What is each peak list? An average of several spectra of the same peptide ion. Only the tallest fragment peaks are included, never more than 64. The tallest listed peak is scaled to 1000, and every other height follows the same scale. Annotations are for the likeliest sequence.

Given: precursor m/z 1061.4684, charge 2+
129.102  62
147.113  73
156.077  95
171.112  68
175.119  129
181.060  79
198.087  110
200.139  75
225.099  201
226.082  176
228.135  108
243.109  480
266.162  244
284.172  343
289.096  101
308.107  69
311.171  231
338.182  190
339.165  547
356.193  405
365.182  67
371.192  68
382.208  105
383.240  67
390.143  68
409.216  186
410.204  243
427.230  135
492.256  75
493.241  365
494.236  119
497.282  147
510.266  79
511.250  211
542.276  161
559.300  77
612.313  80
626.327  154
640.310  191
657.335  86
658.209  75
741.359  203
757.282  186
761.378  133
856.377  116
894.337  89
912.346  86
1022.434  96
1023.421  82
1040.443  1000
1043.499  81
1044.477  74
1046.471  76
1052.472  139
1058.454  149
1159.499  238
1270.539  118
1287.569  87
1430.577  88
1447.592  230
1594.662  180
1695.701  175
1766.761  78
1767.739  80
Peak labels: [(129.102, "y1-H2O"), (147.113, "y1"), (200.139, "internal NL-CO"), (225.099, "b2-H2O"), (226.082, "b2-NH3"), (228.135, "internal NL"), (243.109, "b2"), (266.162, "y2-H2O"), (284.172, "y2"), (289.096, "internal C(cam)Q"), (308.107, "internal FC(cam)"), (338.182, "b3-H2O"), (339.165, "b3-NH3"), (356.193, "b3"), (383.240, "y3"), (390.143, "internal C(cam)QT"), (409.216, "b4-H2O"), (410.204, "b4-NH3"), (427.230, "b4"), (497.282, "y4"), (510.266, "b5-H2O"), (511.250, "b5-NH3"), (626.327, "y5"), (657.335, "b6-H2O"), (741.359, "y6"), (856.377, "y7"), (1040.443, "y8-H2O"), (1046.471, "b9-H2O"), (1052.472, "precursor-H2O^2"), (1058.454, "y8"), (1159.499, "y9"), (1270.539, "y10-NH3"), (1287.569, "y10"), (1430.577, "y11-NH3"), (1447.592, "y11"), (1594.662, "y12"), (1695.701, "y13"), (1766.761, "y14"), (1767.739, "y14+i")]
Assignment: QNLATFC(cam)QTW(ox)DDENVHK
Estimated confidence: 0.99
Calculated monoisotopic mass: 2120.9222 Da
Cleavages seen: 15 of 16
Order not fixed by the main ion series: Q1-N2

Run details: Organism: Escherichia coli. MS/MS fragmentation: HCD.